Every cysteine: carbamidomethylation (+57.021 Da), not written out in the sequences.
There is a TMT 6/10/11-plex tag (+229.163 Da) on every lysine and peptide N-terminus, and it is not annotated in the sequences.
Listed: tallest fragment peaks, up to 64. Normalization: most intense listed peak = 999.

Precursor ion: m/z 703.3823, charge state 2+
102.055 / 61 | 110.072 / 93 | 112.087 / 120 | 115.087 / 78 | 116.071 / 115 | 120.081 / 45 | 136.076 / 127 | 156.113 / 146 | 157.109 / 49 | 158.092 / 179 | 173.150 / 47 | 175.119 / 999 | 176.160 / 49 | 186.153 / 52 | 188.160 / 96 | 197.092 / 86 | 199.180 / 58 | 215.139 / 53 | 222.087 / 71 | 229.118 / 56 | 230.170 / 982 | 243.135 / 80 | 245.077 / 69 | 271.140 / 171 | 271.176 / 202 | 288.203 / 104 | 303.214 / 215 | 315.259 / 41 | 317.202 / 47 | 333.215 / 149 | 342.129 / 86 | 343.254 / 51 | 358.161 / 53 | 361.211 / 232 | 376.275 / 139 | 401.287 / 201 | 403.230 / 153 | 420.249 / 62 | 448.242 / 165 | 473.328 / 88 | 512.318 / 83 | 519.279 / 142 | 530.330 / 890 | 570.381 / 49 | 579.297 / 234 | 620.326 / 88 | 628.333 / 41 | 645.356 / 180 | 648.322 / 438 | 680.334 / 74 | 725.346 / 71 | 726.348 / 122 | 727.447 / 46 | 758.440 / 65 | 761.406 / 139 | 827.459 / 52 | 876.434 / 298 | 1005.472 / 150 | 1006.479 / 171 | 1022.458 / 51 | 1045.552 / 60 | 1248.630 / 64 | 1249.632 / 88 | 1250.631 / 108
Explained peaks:
102.055  Imm-E
112.087  Imm-R-NH3
157.109  y_1-H2O
158.092  y_1-NH3
175.119  y_1
215.139  int. EI-CO
229.118  int. IN[Deamidated]
230.170  tag ion
243.135  int. EI
245.077  int. N[Deamidated]E
271.176  y_2-NH3
288.203  y_2
333.215  a_1
358.161  int. EIN[Deamidated]
361.211  b_1
401.287  y_3
420.249  a_2
448.242  b_2
512.318  y_4-H2O
519.279  b_3
530.330  y_4
620.326  a_4
628.333  y_5-NH3
645.356  y_5
648.322  b_4
758.440  y_6
761.406  b_5
876.434  b_6
1005.472  b_7
1006.479  b_7 M+1
1045.552  y_9
Best candidate: MSAEIN[Deamidated]EIIR
Assignment confidence: almost certain, 99%
Modified residues: deamidation on N6; Formula: C57[13C]4H105N14[15N]O20S; Calculated monoisotopic mass: 1404.7486 Da; Mass error: +1.1 ppm; Explained intensity: 69%; Backbone bonds with an ion: 9 of 9; From protein: Vinculin (Vcl, Q64727); Protein positions: 237-246; Organism: Mus musculus; Observed mass: 1404.750 Da; Order taken from the database: none

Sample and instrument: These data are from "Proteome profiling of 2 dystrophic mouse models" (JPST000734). Sample from Mus musculus. Experimental condition: strain: C57BL/6 background; material: tibialis anterior muscle; health: mixed: healthy and Duchenne muscular dystrophy models; time: 16 weeks of age; multiplexed genotypes: wild type, mdx, mdx52 (3 mice each); fraction: IEF fraction 16. The digest was prepared with trypsin. Mass spectrometer Q Exactive, fragmentation HCD.